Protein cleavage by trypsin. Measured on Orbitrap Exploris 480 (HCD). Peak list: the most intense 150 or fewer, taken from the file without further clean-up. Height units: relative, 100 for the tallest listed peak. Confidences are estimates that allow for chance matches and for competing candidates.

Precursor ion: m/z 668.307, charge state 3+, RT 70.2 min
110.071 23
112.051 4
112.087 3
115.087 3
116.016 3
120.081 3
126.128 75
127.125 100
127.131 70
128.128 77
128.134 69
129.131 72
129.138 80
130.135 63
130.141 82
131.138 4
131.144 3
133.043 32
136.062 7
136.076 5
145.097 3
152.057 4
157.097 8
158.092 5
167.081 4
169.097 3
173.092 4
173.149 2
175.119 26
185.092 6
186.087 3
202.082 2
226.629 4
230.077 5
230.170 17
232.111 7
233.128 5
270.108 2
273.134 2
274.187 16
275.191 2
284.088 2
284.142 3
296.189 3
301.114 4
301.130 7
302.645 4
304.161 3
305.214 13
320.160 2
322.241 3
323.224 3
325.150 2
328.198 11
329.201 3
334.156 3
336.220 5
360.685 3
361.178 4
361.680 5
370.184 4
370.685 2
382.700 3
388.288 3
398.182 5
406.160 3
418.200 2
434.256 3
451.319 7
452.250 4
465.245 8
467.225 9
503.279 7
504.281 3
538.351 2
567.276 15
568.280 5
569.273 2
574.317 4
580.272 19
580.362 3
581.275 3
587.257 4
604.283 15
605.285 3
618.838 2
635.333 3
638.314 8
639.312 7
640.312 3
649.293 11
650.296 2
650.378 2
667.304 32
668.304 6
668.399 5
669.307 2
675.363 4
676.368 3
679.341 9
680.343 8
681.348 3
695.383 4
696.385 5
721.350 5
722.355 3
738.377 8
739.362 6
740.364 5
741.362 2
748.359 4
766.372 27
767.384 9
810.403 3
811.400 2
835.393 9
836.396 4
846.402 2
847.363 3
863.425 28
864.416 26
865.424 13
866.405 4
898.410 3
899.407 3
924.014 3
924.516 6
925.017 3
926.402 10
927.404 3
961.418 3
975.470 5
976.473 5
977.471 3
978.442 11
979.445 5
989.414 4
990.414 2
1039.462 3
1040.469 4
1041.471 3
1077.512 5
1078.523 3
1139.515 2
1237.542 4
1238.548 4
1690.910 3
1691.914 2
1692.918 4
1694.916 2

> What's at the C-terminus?
Arginine (R)

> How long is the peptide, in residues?
Length: 13 residues.

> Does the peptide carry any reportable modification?
Yes, record a TMTpro tag on the N-terminus, carbamidomethylation on C1 and carbamidomethylation on C5.

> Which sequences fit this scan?
* [+304.2071]-C[+57.0215]DSVC[+57.0215]VNPYHYER: 99%

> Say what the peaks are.
y1 175.119, y2 304.161, y3 467.225, y4 604.283, y4++ 302.645, y7 978.442, y8 1077.512, y9 1237.542, b1 465.245, b2 580.272, b4 766.372, b5 926.402, b7 1139.515, y1-NH3 158.092, y4-NH3 587.257, y7-NH3 961.418, b3-H2O 649.293, b4-H2O 748.359, a4 738.377, a5 898.410, precursor+++ 668.304, int PYH 398.182, immonium H 110.071, immonium R-NH3 112.087, immonium C(cam) 133.043, immonium Y 136.076, whole tag 305.214, tag reporter 126.128, tag reporter 127.125, tag reporter 127.131, tag reporter 128.128, tag reporter 128.134, tag reporter 129.131, tag reporter 129.138, tag reporter 130.135, tag reporter 130.141, tag reporter 131.138, tag reporter 131.144, b2 isotope 581.275, y4 isotope 605.285, b3-H2O isotope 650.296, a5 isotope 899.407, b5 isotope 927.404, y7 isotope 979.445, y8 isotope 1078.523, y9 isotope 1238.548